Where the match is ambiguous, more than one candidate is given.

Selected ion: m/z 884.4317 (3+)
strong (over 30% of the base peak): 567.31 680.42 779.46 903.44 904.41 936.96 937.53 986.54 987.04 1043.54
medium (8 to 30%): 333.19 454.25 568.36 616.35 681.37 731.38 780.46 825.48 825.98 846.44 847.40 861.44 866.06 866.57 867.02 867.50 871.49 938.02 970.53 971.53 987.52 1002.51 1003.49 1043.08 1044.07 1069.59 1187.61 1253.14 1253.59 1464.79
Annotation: 333.19 (y2), 454.25 (b5), 567.31 (b6), 568.36 (b6 isotope), 616.35 (y5), 680.42 (b7), 681.37 (b7 isotope), 731.38 (y6), 779.46 (b8), 780.46 (b8 isotope), 825.48 (b16++), 846.44 (y7), 847.40 (y7 isotope), 866.06 (b17-H2O++), 903.44 (y8), 904.41 (y8 isotope), 936.96 (y17++), 986.54 (y18++), 1002.51 (y9), 1003.49 (y9 isotope), 1043.08 (y19++), 1187.61 (y11), 1253.14 (b24++), 1464.79 (b14)
Putative IDs:
#1 [Gln->pyro-Glu]-QIDGGLLVQDTDLINAVGDDPDAWK (fairly confident, 90%)
Elemental formula: C116H179N29O42
Matched intensity: 68%
Backbone bonds with an ion: 12 of 24
Source protein: Bifunctional purine biosynthesis protein PurH (purH, Q8G6B1)
Protein positions: 391-415
Observed mass: 2650.273 Da
Order not shown by the fragments: Q1-G5, Q9-I14, N15-A16, P21-A23

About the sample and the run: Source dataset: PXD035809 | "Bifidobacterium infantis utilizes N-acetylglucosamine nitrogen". The study covers Bifidobacterium longum subsp. infantis and Bifidobacterium longum subsp. infantis ATCC 15697 = JCM 1222 = DSM 20088. Digestion of the proteins employed trypsin. Spectra from Orbitrap Fusion. Fragment m/z values are accurate only to about 0.5.